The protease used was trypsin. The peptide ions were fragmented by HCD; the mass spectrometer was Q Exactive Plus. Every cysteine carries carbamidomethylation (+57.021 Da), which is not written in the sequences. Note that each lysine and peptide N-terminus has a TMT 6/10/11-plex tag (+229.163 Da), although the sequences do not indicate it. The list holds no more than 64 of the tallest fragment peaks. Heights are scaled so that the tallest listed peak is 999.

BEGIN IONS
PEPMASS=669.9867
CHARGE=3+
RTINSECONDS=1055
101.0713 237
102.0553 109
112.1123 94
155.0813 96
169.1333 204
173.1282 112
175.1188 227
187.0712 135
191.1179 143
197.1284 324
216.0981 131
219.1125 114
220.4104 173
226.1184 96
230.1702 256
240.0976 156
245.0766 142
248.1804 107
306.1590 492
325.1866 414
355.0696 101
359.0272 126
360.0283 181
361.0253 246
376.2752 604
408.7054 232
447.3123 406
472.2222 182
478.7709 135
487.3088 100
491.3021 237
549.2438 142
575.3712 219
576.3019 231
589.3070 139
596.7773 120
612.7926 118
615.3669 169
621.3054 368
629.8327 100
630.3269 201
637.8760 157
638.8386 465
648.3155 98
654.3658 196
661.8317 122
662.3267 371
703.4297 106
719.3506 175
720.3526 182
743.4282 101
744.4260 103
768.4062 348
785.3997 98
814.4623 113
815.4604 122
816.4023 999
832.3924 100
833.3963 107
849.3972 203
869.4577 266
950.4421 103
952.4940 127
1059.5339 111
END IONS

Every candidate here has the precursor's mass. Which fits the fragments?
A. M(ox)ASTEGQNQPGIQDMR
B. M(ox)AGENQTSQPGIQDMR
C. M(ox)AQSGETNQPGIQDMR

Option C, M(ox)AQSGETNQPGIQDMR. Counting the matched b and y ions gives 8 for A, 7 for B and 11 for C.

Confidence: 99%
What each peak is:
| m/z | ion |
|---|---|
| 175.12 | y1 |
| 306.16 | y2 |
| 549.24 | y4 |
| 662.33 | y5 |
| 719.35 | y6 |
| 816.40 | y7 |
| 408.71 | y7++ |
| 576.30 | b3 |
| 720.35 | b5 |
| 849.40 | b6 |
| 950.44 | b7 |
| 785.40 | b6-CH4SO |
| 101.07 | immonium Q |
| 102.06 | immonium E |
| 230.17 | tag ion |